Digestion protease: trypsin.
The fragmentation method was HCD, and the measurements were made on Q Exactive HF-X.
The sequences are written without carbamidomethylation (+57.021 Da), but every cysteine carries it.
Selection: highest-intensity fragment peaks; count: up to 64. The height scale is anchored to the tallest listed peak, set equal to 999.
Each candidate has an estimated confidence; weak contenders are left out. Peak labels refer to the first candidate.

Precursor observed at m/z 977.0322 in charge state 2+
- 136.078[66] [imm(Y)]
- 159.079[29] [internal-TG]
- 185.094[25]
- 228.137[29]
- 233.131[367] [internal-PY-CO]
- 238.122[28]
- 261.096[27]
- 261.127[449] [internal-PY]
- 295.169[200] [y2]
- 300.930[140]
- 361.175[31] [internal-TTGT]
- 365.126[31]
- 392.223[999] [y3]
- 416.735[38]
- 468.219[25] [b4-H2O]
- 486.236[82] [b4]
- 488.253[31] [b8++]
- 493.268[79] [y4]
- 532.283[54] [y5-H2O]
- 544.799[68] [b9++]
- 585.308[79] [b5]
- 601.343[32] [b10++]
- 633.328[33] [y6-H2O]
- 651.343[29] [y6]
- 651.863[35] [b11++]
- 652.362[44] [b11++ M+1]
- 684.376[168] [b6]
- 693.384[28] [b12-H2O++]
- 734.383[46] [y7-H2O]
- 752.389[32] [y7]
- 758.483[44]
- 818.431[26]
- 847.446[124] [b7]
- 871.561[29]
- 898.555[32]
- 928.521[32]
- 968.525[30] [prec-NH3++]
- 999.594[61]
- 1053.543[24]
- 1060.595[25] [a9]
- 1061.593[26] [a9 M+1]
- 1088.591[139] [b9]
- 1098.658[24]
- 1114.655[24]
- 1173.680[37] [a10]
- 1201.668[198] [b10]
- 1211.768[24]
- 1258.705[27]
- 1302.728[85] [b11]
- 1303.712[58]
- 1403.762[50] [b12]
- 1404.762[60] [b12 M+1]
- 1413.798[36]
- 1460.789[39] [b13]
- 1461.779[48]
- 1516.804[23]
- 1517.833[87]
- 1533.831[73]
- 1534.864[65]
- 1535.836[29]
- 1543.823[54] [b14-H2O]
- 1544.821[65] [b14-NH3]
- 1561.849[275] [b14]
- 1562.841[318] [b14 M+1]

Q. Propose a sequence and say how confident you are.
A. DRVDVVYQLLTTGTPYL, probability 99%

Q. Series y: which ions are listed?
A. y2, y3, y4, y6 and y7.

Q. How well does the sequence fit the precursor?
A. Referenced to the computed m/z of 977.0200, the error is +12.5 ppm.

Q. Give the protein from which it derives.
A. DEAD-box ATP-dependent RNA helicase CshB (cshB, A0A2R8A1F1, Carnobacterium divergens), residues 230 to 246; it is shared, with other genes numbering 1.